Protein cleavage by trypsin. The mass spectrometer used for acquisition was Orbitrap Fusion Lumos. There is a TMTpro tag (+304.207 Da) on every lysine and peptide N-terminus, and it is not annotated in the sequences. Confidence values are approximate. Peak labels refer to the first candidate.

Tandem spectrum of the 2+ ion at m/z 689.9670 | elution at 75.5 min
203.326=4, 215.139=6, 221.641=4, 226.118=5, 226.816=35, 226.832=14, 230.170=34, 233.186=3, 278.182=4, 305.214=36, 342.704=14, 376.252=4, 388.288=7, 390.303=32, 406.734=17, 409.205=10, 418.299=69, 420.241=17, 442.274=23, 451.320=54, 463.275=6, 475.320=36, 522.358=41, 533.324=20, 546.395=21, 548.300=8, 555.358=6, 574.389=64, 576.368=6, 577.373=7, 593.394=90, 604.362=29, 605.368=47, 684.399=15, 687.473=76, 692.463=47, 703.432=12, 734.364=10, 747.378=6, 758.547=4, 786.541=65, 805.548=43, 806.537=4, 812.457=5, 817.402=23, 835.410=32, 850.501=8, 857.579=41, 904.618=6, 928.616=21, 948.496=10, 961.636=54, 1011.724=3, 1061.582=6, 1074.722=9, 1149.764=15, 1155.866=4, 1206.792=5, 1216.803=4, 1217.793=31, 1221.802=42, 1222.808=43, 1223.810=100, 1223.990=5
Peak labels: 593.394 [y3], 687.473 [b4], 418.299 [b1], 786.541 [b5], 574.389 [b3], 451.320 [y1], 961.636 [y7], 692.463 [y4], 805.548 [y5], 857.579 [b6], 522.358 [y2], 305.214 [whole tag], 475.320 [b2], 390.303 [a1], 928.616 [b7], 546.395 [a3], 904.618 [y6], 576.368 [y3-NH3], 758.547 [a5]
Candidate sequences:
* IGVLVAAK (prob. 99%)
Mass error: -0.7 ppm; Intensity explained: 53%; Backbone bonds with an ion: 7 of 7; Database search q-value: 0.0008